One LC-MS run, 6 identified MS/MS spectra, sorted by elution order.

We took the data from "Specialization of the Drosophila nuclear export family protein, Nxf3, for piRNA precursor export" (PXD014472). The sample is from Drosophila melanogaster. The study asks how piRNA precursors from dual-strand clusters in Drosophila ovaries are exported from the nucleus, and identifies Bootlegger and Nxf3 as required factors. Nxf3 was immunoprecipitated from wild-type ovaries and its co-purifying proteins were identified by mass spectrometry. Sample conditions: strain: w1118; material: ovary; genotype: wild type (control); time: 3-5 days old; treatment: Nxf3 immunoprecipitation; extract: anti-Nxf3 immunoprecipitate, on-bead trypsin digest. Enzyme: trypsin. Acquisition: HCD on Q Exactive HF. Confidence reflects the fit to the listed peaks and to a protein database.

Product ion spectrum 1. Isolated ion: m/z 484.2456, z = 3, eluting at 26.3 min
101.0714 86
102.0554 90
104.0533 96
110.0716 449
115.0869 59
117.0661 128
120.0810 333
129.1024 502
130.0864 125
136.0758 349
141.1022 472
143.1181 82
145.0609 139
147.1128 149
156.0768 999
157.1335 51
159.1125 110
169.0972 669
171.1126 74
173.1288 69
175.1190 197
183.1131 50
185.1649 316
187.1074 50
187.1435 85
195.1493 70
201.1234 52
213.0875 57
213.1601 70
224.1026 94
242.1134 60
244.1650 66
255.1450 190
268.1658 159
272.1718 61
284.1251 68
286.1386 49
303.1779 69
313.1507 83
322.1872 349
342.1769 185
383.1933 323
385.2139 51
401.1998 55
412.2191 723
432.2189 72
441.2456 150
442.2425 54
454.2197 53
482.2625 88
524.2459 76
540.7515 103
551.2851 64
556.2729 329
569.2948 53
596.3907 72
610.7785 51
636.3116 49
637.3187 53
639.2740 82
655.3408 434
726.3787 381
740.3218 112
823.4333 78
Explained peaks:
mz,ion
175.1190,y1
322.1872,y2
524.2459,y4
639.2740,y5
740.3218,y6
540.7515,y9^2
213.1601,b2
610.7785,y11-18^2
195.1493,b2-18
556.2729,b11-18^2
185.1649,a2
120.0810,imm(F)
Best hit: VIGTPDKTN[Deamidated]SDFR
Match confidence: firm
Bonds covered: 7 of 12
Protein match: Apolipophorins (apolpp, Q9V496)

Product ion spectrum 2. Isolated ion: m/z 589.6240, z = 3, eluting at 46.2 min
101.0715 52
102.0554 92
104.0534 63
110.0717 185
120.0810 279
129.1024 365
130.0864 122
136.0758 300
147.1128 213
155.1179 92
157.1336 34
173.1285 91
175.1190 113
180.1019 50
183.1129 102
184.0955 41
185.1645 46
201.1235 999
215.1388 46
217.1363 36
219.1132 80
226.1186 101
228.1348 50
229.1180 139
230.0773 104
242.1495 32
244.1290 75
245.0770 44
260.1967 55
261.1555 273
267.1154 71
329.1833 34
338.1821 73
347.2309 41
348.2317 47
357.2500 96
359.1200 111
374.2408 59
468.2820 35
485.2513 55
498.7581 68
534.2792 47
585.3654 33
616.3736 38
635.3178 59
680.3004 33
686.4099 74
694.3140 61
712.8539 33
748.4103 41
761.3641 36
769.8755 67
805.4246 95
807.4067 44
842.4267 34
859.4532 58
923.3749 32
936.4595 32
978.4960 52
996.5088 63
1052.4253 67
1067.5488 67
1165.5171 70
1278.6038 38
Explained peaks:
mz,ion
147.1128,y1
261.1555,y2
374.2408,y3
859.4532,y7
996.5088,y8
498.7581,y8^2
1067.5488,y9
534.2792,y9^2
712.8539,y12^2
769.8755,y13^2
229.1180,b2
129.1024,y1-18
130.0864,y1-17
244.1290,y2-17
842.4267,y7-17
978.4960,y8-18
761.3641,y13-17^2
201.1235,a2
228.1348,internal LN
230.0773,internal ND
245.0770,internal DE
359.1200,internal NDE
101.0715,imm(Q)
102.0554,imm(E)
110.0717,imm(H)
Best hit: N[Deamidated]LNDEIAHQDELINK
Match confidence: good
Bonds covered: 8 of 14

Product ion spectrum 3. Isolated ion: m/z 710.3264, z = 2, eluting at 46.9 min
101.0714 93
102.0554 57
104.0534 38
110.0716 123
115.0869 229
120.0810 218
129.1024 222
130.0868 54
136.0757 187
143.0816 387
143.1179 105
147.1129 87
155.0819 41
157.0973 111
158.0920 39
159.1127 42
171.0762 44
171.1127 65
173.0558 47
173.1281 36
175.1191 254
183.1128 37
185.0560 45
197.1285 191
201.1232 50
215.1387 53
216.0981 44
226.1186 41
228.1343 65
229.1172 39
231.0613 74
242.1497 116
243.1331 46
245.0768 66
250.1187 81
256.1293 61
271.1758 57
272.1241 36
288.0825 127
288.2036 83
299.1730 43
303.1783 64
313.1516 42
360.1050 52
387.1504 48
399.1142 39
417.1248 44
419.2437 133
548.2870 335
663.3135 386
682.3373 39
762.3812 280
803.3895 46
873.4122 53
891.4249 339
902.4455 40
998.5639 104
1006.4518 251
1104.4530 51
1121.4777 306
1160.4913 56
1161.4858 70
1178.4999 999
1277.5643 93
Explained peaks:
mz,ion
175.1191,y1
288.2036,y2
419.2437,y3
548.2870,y4
663.3135,y5
762.3812,y6
891.4249,y7
1006.4518,y8
1121.4777,y9
1178.4999,y10
1277.5643,y11
143.0816,b2
242.1497,b3
299.1730,b4
158.0920,y1-17
271.1758,y2-17
873.4122,y7-18
1104.4530,y9-17
1160.4913,y10-18
115.0869,a2
129.1024,internal VG-28
143.1179,internal AV-28
157.0973,internal VG
171.1127,internal AV
173.0558,internal GN[Deamidated]
201.1232,internal EV-28
228.1343,internal AVG
229.1172,internal EV
231.0613,internal N[Deamidated]D
245.0768,internal DE
272.1241,internal VGN[Deamidated]
288.0825,internal GN[Deamidated]D
360.1050,internal N[Deamidated]DE
387.1504,internal VGN[Deamidated]D
417.1248,internal GN[Deamidated]DE
102.0554,imm(E)
104.0534,imm(M)
1161.4858,y10-18+i
Best hit: AAVGN[Deamidated]DEVDEMLR
Match confidence: firm
Bonds covered: 11 of 12

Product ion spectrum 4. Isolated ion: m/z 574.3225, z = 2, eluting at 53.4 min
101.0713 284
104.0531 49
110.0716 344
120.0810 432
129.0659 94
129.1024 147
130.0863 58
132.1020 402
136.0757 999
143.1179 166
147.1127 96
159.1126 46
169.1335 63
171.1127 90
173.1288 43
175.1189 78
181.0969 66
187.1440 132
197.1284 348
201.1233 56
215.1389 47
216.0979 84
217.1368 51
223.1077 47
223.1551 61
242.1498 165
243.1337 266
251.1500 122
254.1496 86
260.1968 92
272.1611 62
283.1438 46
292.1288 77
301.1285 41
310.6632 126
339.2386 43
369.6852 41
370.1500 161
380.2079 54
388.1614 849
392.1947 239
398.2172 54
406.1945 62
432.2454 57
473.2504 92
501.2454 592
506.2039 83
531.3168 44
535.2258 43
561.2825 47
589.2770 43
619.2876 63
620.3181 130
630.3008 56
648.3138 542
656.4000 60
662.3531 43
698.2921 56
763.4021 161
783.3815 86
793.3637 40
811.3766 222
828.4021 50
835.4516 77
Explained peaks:
mz,ion
147.1127,y1
260.1968,y2
432.2454,y4
531.3168,y5
662.3531,y6
763.4021,y7
171.1127,b2
272.1611,b3
129.1024,y1-18
130.0863,y1-17
254.1496,b3-18
143.1179,a2
104.0531,imm(M)
Best hit: GLTITMVGDLK
Match confidence: good
Bonds covered: 8 of 10

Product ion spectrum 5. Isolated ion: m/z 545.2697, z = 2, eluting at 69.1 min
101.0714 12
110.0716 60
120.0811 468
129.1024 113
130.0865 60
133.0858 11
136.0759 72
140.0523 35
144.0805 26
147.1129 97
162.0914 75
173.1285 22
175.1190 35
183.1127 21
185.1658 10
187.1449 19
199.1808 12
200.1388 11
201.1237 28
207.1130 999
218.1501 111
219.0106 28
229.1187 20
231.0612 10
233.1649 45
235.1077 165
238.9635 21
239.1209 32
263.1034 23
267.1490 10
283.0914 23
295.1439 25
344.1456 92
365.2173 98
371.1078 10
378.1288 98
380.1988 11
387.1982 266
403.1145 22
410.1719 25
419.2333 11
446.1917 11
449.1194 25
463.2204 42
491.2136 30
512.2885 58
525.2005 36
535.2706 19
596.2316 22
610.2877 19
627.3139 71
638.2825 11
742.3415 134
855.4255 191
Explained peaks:
mz,ion
147.1129,y1
218.1501,y2
365.2173,y3
512.2885,y4
627.3139,y5
742.3415,y6
855.4255,y7
235.1077,b2
463.2204,b4
129.1024,y1-18
130.0865,y1-17
200.1388,y2-18
201.1237,y2-17
610.2877,y5-17
207.1130,a2
229.1187,internal LD
231.0612,internal DD
263.1034,internal DF
267.1490,internal FF-28
295.1439,internal FF
344.1456,internal LDD
378.1288,internal DDF
410.1719,internal DFF
491.2136,internal FLDD
525.2005,internal DDFF
120.0811,imm(F)
Best hit: SFLDDFFAK
Match confidence: firm
Bonds covered: 7 of 8
Protein match: Nucleolar protein 56 (Nop56, Q8IGT5)

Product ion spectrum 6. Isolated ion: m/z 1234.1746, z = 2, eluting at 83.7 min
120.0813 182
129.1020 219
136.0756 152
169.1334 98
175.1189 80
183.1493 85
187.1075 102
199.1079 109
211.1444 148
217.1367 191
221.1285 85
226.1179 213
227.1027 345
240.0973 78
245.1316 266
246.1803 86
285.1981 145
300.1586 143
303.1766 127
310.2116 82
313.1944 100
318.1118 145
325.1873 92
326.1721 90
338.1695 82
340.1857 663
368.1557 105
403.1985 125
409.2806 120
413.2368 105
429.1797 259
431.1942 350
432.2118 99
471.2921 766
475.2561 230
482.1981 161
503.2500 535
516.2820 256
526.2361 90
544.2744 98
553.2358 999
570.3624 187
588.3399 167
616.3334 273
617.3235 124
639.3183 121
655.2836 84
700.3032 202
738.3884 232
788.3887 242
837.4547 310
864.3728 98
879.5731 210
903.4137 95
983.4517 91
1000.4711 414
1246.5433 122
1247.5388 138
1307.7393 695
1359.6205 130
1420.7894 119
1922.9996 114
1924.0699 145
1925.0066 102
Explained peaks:
mz,ion
246.1803,y2
471.2921,y4
570.3624,y5
879.5731,y8
1307.7393,y12
245.1316,b2
431.1942,b4
544.2744,b5
129.1020,y1-18
217.1367,a2
403.1985,a4
516.2820,a5
310.2116,internal PLV
318.1118,internal MEG
325.1873,internal VPQ
340.1857,internal IPE
409.2806,internal PLVV
429.1797,internal PAME
503.2500,internal PELY
526.2361,internal PAMEP
616.3334,internal PELYI
639.3183,internal PAMEPL
136.0756,imm(Y)
Best hit: LMEGIPELYIPAMEPLVVPQVK with an M+1 precursor
Match confidence: good
Bonds covered: 8 of 21